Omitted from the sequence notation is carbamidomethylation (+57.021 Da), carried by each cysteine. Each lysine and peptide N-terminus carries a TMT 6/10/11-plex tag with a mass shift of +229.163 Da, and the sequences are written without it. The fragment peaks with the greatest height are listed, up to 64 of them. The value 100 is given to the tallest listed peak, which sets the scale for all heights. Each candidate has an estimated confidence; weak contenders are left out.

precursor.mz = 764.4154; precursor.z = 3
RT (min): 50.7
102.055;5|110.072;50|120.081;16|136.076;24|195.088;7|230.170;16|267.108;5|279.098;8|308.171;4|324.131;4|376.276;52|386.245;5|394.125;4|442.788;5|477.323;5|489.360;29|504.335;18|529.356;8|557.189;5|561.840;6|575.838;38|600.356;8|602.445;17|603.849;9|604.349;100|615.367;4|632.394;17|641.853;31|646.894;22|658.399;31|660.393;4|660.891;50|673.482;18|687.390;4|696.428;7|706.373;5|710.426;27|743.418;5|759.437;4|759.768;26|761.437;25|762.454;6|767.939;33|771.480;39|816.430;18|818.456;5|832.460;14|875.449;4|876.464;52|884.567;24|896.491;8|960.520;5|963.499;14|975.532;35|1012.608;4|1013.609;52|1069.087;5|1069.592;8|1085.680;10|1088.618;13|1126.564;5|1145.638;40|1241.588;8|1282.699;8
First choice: AEGISEFYDYDVALIK, probability 0.99
Elemental formula: C101[13C]8H165N19[15N]2O32
Calculated monoisotopic mass: 2290.2139 Da
Matched intensity: 21%
Cleavages seen: 10 of 15
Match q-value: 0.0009
Neutral mass: 2290.224 Da
Order not fixed by the main ion series: A1-I4, Y10-V12
Peak assignments:
y1	376.276
y2	489.360
y3	602.445
y4	673.482
b4	600.356
b5	687.390
b6	816.430
b7	963.499
b8	1126.564
b9	1241.588
E immonium	102.055
F immonium	120.081
Y immonium	136.076
intact tag	230.170

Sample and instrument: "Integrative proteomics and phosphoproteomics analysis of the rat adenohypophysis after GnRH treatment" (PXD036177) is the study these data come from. The sample derives from Rattus norvegicus. The sample: material: adenohypophysis; multiplexed conditions: negative control and GnRH (gonadorelin) treated. The protein sample was treated with trypsin for digestion. MS instrument: Q Exactive HF | fragmentation: HCD.